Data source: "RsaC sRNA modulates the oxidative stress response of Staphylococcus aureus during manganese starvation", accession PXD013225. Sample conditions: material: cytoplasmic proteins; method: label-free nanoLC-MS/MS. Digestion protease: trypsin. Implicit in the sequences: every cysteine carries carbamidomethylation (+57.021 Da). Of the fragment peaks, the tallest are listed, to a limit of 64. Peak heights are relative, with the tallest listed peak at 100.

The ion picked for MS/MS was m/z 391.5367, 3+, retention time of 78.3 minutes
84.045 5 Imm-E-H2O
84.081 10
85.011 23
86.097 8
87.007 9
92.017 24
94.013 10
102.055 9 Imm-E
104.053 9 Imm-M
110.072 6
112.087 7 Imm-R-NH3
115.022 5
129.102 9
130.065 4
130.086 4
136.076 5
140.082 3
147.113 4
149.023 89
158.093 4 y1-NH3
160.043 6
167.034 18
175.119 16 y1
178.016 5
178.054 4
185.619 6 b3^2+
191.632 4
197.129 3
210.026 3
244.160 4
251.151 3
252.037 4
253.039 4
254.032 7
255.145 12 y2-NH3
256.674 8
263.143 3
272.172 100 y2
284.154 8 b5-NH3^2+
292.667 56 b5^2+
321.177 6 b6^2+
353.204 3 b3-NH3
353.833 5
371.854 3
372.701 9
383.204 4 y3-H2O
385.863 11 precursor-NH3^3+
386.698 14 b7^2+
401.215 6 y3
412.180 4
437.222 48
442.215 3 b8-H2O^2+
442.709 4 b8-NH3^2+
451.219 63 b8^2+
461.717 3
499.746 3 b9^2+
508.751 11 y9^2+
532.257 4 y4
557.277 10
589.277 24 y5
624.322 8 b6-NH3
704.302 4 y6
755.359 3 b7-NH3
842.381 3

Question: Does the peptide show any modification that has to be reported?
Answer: Nope.

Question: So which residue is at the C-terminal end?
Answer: Arginine [R].

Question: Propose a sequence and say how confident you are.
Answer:
- RGRVDGMEPR | confident, 99%

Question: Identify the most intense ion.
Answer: m/z 272.172 is labelled y2, which refers to the last 2 residues (PR), charge 1+.

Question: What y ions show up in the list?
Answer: y1, y2, y3, y4, y5, y6 and y9.

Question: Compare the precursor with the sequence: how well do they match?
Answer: The deviation from the calculated m/z of 391.5366 is +0.2 ppm.

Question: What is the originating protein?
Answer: Elongation factor G (fusA, P68790), residues 627 to 636; the same sequence is also encoded elsewhere (other genes: 1).